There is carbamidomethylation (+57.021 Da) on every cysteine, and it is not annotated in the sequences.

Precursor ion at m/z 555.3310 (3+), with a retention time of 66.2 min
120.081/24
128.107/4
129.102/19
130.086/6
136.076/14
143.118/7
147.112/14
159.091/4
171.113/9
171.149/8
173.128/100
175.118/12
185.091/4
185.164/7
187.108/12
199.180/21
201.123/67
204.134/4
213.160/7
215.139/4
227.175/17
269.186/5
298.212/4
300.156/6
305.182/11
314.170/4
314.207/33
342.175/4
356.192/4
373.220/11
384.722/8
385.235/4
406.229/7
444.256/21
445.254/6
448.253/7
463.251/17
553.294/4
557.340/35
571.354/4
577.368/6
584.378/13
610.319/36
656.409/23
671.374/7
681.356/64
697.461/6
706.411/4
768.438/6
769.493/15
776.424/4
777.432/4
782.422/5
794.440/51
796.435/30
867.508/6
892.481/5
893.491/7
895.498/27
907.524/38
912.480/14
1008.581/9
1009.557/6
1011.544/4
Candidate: LSRGDGPIVLVLAPTR (99%)
Modified residues: none | Chemical formula: C74H130N22O21 | Calculated mass: 1662.9781 Da | Mass error: -4.2 ppm | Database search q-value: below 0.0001 | Observed mass: 1662.971 Da
Ions assigned: 173.128 a2, 201.123 b2, 557.340 y5, 796.435 b8, 895.498 b9, 656.409 y6, 444.256 y4, 769.493 y7, 175.118 y1, 373.220 y3, 1008.581 b10, 448.253 b9++, 768.438 a8, 867.508 a9, 342.175 b7++, 356.192 y3-NH3

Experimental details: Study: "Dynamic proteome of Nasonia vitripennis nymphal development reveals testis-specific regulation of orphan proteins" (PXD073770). The sample was taken from Nasonia vitripennis. The protease used was trypsin. MS instrument: Q Exactive HF.